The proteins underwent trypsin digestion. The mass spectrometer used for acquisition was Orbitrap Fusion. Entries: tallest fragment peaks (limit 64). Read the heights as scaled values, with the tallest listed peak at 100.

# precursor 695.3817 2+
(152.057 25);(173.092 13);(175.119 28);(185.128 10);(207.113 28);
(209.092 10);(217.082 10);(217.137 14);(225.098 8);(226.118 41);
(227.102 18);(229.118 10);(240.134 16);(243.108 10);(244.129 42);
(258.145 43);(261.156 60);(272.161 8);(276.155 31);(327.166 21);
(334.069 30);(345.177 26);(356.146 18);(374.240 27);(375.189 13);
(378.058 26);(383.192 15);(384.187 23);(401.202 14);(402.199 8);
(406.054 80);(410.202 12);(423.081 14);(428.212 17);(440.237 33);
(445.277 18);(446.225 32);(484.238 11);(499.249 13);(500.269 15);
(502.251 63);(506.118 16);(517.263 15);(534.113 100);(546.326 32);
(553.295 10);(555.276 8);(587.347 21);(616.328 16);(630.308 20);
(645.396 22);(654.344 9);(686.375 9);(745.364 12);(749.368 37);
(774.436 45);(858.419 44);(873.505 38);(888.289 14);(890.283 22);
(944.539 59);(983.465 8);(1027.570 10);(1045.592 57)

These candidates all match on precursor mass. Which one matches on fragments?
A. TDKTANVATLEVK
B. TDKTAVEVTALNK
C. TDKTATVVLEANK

Choice B (TDKTAVEVTALNK).

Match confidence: confident, 99%
Peak assignments:
217.082  b2
244.129  y2-NH3
261.156  y2
272.161  internal TAV
327.166  b3-H2O
345.177  b3
374.240  y3
401.202  internal TAVE
428.212  b4-H2O
445.277  y4
446.225  b4
499.249  b5-H2O
517.263  b5
546.326  y5
587.347  y11 2+
616.328  b6
645.396  y6
686.375  parent-H2O 2+
745.364  b7
774.436  y7
873.505  y8
944.539  y9
1027.570  y10-H2O
1045.592  y10